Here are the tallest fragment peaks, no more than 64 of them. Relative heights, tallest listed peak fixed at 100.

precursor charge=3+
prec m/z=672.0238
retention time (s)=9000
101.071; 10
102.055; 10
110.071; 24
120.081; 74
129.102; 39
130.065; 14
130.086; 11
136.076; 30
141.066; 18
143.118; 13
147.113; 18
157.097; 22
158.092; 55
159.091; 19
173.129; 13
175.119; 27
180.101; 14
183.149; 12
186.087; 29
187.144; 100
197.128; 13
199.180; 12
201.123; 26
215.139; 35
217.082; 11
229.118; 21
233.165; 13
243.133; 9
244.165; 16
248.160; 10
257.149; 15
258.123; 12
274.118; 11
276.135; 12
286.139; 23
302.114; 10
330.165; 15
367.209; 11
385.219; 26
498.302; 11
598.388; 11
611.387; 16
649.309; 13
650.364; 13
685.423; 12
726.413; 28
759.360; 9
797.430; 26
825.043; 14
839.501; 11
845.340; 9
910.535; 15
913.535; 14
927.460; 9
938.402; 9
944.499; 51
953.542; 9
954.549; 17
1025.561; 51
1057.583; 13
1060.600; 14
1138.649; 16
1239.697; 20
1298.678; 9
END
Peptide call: NATDILM[+15.9949]TIDAIDLLHTK
Reliability: near certain, 99%
Modified residues: oxidation on M7; Chemical formula: C87H148N22O30S; Monoisotopic mass: 2013.0452 Da; Precursor mass error: +2.1 ppm; Explained intensity: 32%; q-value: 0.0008; Measured neutral mass: 2013.050 Da; Order taken from the database: N1-A2, T3-M7
Fragment annotation:
110.071	imm(H)
129.102	y1-H2O
130.086	y1-NH3
147.113	y1
158.092	a2
186.087	b2
248.160	y2
330.165	internal-TDI
367.209	y3-H2O
385.219	y3
498.302	y4
611.387	y5
726.413	y6
839.501	y7
910.535	y8
1025.561	y9
1138.649	y10
1239.697	y11

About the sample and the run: Recorded for this sample: organism: microbial mat metagenome (Epsilon- and Gammaproteobacteria); material: filamentous microbial biofilm; setting: shallow-water marine gas vent, about 3 m depth; extract: total protein, Laemmli buffer and urea, in-gel trypsin digest; method: label-free nanoLC-MS/MS, C18, Q Exactive HF, data-dependent acquisition. Protease: trypsin.